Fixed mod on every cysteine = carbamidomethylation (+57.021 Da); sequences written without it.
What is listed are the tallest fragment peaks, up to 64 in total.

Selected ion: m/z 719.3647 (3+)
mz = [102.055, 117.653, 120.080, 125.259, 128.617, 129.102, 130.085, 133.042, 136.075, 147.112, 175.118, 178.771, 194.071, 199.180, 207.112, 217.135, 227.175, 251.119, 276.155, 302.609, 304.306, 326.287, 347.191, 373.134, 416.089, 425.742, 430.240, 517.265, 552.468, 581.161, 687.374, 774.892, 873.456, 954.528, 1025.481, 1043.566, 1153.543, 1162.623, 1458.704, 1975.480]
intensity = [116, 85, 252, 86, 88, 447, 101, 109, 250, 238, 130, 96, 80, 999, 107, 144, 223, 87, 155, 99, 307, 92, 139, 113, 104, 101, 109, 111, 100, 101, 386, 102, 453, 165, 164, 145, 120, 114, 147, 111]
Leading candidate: LLEENVSAFKTEYDAVAEK 0.90
Calculated monoisotopic mass: 2155.0685 Da
Error: +1.8 ppm
Matched intensity: 47%
Species: Homo sapiens
Observed mass: 2155.072 Da
Residues whose order the peaks leave open: E3-V6, S7-K10, T11-V16
Assignments: 102.055 = imm. E, 120.080 = imm. F, 129.102 = y1-H2O, 130.085 = y1-NH3, 136.075 = imm. Y, 147.112 = y1, 199.180 = a2, 227.175 = b2, 276.155 = y2, 347.191 = y3, 373.134 = internal-EEN, 1025.481 = y9, 1458.704 = y13

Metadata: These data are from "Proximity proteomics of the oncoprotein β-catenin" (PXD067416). Sample source (organism): Homo sapiens. Experimental condition: strain: HEK293T; material: cells, streptavidin pull-down of biotinylated proteins; treatment: biotin; dose: 500 µM biotin; time: 0.5 h biotin labelling; medium: DMEM with 10% fetal bovine serum. Enzyme: trypsin. Tandem mass spectra were obtained on LTQ Orbitrap Velos by means of HCD fragmentation.